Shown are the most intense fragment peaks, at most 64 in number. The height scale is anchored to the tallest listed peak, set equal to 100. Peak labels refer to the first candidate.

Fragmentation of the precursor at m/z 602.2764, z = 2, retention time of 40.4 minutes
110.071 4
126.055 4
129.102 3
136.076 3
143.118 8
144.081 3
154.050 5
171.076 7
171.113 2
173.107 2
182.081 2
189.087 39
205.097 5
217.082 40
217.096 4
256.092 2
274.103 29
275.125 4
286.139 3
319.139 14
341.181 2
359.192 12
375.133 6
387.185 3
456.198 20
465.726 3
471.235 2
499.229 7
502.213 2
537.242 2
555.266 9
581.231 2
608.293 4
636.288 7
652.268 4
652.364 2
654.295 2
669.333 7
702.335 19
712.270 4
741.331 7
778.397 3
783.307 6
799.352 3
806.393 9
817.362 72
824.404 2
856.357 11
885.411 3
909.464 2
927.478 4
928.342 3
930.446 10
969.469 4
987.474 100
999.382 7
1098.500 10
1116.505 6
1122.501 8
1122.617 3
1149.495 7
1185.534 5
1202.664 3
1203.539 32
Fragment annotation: 182.081 y1 +Y | 319.139 y2 +H | 456.198 y3 +H | 555.266 y4 +V | 702.335 y5 +F | 817.362 y6 +D | 930.446 y7 +I | 465.726 y7++ | 987.474 y8 +G | 1116.505 y9 +E | 217.082 b2 +SE | 274.103 b3 +G | 387.185 b4 +I | 502.213 b5 +D | 885.411 b8 +FVH | 799.352 y6-H2O | 1098.500 y9-H2O | 256.092 b3-H2O | 189.087 a2 | 359.192 a4 | 1203.539 parent | 143.118 GI-CO internal | 171.113 GI internal | 275.125 HH internal | 286.139 GID internal | 499.229 DFVH internal | 110.071 imm H | 136.076 imm Y
Peptide call: SEGIDFVHHY
Estimated confidence: secure
Mass error: +2.2 ppm; Intensity explained: 74%; Bonds covered: 9 of 9; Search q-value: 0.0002; Protein match: General transcription and DNA repair factor IIH helicase subunit XPD (ERCC2, P18074); Protein positions: 605-614; Species: Homo sapiens; Neutral mass: 1202.538 Da; Order not fixed by the main ion series: none

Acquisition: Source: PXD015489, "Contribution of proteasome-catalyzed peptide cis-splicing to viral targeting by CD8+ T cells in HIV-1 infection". The sample analysed here came from Homo sapiens. Experimental condition: strain: C8166; material: T cell line cells; treatment: uninfected; extract: HLA class I-bound peptides (W6/32 immunoprecipitation). Sample preparation did not include digestion with a protease. The spectra were recorded on Orbitrap Fusion Lumos.